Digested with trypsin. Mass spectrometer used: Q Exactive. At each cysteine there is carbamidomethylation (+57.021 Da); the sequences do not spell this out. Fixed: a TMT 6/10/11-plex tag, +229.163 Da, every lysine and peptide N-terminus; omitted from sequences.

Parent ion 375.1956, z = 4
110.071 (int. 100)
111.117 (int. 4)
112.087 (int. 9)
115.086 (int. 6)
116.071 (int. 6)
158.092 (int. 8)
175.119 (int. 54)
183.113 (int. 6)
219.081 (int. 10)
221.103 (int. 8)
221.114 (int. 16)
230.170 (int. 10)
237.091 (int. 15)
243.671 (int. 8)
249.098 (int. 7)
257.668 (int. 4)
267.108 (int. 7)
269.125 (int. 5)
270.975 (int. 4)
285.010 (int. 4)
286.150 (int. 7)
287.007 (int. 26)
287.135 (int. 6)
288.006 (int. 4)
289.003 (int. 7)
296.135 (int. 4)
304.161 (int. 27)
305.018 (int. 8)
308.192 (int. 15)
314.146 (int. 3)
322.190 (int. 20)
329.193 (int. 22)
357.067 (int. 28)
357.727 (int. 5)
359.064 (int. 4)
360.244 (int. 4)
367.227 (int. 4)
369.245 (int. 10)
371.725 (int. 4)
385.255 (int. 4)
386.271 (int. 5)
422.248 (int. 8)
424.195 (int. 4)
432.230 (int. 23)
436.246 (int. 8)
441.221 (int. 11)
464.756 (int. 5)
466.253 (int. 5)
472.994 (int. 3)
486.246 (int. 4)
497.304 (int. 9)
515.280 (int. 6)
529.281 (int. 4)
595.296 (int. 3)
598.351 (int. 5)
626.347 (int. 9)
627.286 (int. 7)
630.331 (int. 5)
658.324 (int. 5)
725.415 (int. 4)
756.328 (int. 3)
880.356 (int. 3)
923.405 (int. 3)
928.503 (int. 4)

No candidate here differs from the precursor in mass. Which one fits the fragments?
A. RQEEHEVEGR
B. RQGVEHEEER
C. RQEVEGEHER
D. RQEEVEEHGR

Option C: RQEVEGEHER. b and y ions matched in the spectrum: 4 for A, 4 for B, 15 for C and 7 for D.

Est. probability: 99%
Interpreted peaks: immonium H at 110.071, immonium R-NH3 at 112.087, y1-NH3 at 158.092, y1 at 175.119, y3++ at 221.114, intact tag at 230.170, int. EH-H2O at 249.098, b2++ at 257.668, int. EH at 267.108, y2-H2O at 286.150, y2-NH3 at 287.135, y2 at 304.161, y5++ at 314.146, b3++ at 322.190, b4++ at 371.725, b1 at 386.271, y3-NH3 at 424.195, b5++ at 436.246, y3 at 441.221, b6++ at 464.756, b2-NH3 at 497.304, b7++ at 529.281, b3-NH3 at 626.347, y5 at 627.286, b4-NH3 at 725.415, y6 at 756.328, b6 at 928.503